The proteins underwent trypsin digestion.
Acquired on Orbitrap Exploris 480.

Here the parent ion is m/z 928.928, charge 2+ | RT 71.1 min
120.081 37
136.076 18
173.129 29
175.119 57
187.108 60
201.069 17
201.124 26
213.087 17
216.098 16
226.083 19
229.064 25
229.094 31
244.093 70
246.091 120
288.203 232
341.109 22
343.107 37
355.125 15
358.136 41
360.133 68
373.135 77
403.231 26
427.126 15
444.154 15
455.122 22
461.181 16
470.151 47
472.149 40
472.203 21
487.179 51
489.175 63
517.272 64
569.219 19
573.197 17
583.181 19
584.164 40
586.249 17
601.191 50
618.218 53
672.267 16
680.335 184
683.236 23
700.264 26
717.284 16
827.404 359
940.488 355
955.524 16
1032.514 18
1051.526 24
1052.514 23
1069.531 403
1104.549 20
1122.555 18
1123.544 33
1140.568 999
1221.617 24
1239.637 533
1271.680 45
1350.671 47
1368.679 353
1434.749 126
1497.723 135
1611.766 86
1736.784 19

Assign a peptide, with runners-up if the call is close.
MNNEEVAELFYNDLR
Reliability: secure

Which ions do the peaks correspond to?
F immonium at 120.081; Y immonium at 136.076; y1 at 175.119; internal NE-CO at 216.098; internal NE-H2O at 226.083; b2-NH3 at 229.064; internal NN at 229.094; internal NE at 244.093; b2 at 246.091; y2 at 288.203; b3-NH3 at 343.107; internal NEE-H2O at 355.125; internal NNE at 358.136; b3 at 360.133; internal NEE at 373.135; y3 at 403.231; a4 at 461.181; b4-NH3 at 472.149; internal NEEV at 472.203; internal NNEE at 487.179; b4 at 489.175; y4 at 517.272; b5-NH3 at 601.191; b5 at 618.218; y5 at 680.335; b6-NH3 at 700.264; b6 at 717.284; y6 at 827.404; y7 at 940.488; y8-H2O at 1051.526; y8-NH3 at 1052.514; y8 at 1069.531; y9-H2O at 1122.555; y9-NH3 at 1123.544; y9 at 1140.568; y10-H2O at 1221.617; y10 at 1239.637; y11-H2O at 1350.671; y11 at 1368.679; y12 at 1497.723; y13 at 1611.766

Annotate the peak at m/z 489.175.
Identity of m/z 489.175: b4 - the first 4 residues (MNNE), charge 1+.

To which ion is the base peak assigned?
For m/z 1140.568, the assignment is y9: the last 9 residues (AELFYNDLR), charge 1+.